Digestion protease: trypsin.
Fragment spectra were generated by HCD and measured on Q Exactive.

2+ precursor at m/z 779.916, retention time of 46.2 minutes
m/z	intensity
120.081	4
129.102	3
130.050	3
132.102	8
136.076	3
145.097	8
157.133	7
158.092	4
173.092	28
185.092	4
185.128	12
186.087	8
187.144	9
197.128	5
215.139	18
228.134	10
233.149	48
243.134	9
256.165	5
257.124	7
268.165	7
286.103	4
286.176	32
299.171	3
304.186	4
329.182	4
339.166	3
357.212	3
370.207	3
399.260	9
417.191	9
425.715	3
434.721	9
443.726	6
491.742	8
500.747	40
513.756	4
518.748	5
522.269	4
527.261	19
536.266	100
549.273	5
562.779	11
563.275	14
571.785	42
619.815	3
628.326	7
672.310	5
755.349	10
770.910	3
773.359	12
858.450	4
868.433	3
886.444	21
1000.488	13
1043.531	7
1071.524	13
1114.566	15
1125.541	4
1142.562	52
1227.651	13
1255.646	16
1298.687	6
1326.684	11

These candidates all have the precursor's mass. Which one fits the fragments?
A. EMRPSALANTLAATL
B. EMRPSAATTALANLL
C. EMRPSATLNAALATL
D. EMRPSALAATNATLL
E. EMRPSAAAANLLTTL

The answer is EMRPSATLNAALATL, option C. The b and y ions that match come to 10 for A, 3 for B, 17 for C, 5 for D and 5 for E.

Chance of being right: 0.99
Assigned peaks:
b10^2+ 536.266
b11 1142.562
y2 233.149
b11^2+ 571.785
b9^2+ 500.747
y3-H2O 286.176
int AT 173.092
b8 886.444
b10-H2O^2+ 527.261
y2-H2O 215.139
b12 1255.646
a11 1114.566
b11-NH3^2+ 563.275
b10 1071.524
b9 1000.488
a12 1227.651
int AL 185.128
b7 773.359
b13 1326.684
b11-H2O^2+ 562.779
int LN 228.134
b7-H2O 755.349
b8-H2O^2+ 434.721
b3 417.191
y4-H2O 399.260
int AT-CO 145.097
int NA 186.087
y1 132.102
b9-H2O^2+ 491.742
int AL-CO 157.133
a10 1043.531
int NAA 257.124
b12^2+ 628.326
a13 1298.687
b8^2+ 443.726
int AAL 256.165
b6 672.310
b11-NH3 1125.541
int NA-CO 158.092
int TLN 329.182
y3 304.186
a8 858.450
int PS 185.092
b12-NH3^2+ 619.815
int LNA 299.171
b8-H2O 868.433
int ALAT 357.212
parent-H2O^2+ 770.910
int LNAA 370.207